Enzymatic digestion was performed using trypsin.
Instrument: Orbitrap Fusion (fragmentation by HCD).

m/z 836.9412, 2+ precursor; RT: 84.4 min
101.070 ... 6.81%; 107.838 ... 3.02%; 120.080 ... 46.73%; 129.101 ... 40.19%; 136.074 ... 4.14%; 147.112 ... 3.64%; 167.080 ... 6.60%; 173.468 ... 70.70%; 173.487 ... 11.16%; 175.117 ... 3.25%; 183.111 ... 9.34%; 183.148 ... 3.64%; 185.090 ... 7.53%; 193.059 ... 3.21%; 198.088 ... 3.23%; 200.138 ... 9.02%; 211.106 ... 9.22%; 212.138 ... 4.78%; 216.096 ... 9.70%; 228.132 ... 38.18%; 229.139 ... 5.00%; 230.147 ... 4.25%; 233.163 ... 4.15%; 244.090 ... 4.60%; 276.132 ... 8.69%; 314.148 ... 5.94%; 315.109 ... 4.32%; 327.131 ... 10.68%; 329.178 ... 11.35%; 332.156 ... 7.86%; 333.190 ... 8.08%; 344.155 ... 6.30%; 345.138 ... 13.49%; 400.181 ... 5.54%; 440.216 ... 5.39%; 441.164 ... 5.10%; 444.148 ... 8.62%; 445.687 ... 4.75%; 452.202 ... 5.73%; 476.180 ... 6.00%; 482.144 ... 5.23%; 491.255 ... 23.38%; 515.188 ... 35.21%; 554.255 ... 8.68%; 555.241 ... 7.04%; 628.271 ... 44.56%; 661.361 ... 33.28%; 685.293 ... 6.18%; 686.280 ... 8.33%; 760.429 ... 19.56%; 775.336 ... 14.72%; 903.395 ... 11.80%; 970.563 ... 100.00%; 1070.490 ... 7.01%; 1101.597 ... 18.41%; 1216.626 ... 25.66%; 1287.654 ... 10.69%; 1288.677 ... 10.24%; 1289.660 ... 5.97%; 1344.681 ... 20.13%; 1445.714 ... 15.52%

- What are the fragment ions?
  147.112 (y1 +K), 333.190 (y2 +W), 491.255 (y4 +GT), 661.361 (y6 +GL), 760.429 (y7 +V), 970.563 (y9 +PI), 1101.597 (y10 +M), 1216.626 (y11 +D), 1287.654 (y12 +A), 1344.681 (y13 +G), 1445.714 (y14 +T), 228.132 (b2 +LN), 329.178 (b3 +T), 129.101 (y1-H2O), 211.106 (b2-NH3), 440.216 (b5-NH3), 554.255 (b6-H2O), 555.241 (b6-NH3), 685.293 (b7-H2O), 686.280 (b7-NH3), 200.138 (a2), 216.096 (internal NT), 244.090 (internal GAD), 344.155 (internal NTGA), 345.138 (internal TGAD)

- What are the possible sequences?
  LNTGADMPIVGLGTWK [0.99]

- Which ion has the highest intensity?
  At m/z 970.563 the ion is y9, which denotes the last 9 residues (PIVGLGTWK), charge 1+.

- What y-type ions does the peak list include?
  y1, y2, y4, y6, y7, y9, y10, y11, y12, y13 and y14.